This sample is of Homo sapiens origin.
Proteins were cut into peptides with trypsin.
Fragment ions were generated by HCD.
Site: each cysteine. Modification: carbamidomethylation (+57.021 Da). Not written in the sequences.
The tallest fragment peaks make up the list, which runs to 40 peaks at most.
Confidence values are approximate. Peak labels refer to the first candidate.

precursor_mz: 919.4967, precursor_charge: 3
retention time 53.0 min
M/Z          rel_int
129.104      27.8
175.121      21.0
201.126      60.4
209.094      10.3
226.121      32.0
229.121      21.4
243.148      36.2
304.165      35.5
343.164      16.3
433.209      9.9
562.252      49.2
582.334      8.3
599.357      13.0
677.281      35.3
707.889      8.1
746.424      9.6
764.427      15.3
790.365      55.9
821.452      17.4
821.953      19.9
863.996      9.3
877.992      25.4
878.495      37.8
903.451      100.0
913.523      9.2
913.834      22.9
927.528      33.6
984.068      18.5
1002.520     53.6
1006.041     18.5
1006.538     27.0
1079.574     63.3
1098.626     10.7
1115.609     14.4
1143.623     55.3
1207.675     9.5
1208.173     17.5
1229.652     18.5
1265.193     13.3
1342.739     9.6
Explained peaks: 175.121 (y1), 201.126 (a2), 229.121 (b2), 243.148 (int NK), 304.165 (y2), 343.164 (b3), 433.209 (y3), 562.252 (y4), 582.334 (b5-NH3), 599.357 (b5), 677.281 (y5), 707.889 (b11 2+), 746.424 (b6), 764.427 (b12 2+), 790.365 (y6), 821.452 (b13 2+), 821.953 (b13 2+ isotope), 877.992 (b14 2+), 878.495 (b14 2+ isotope), 903.451 (y7), 913.834 (p-NH3 3+), 927.528 (b15 2+), 984.068 (b16 2+), 1002.520 (y8), 1006.041 (y16 2+), 1006.538 (y16 2+ isotope), 1079.574 (y17 2+), 1115.609 (y9), 1143.623 (y18 2+), 1207.675 (y19 2+), 1208.173 (y19 2+ isotope), 1229.652 (y10), 1342.739 (y11)
Top candidate: DINKKFSVRYYLNLVLIDEEER 99%
Modified residues: none; Backbone bonds with an ion: 16 of 21; From protein: Vacuolar protein sorting-associated protein 26B (VPS26B, Q4G0F5); Location: 261-282; Organism: Homo sapiens; Neutral mass: 2755.468 Da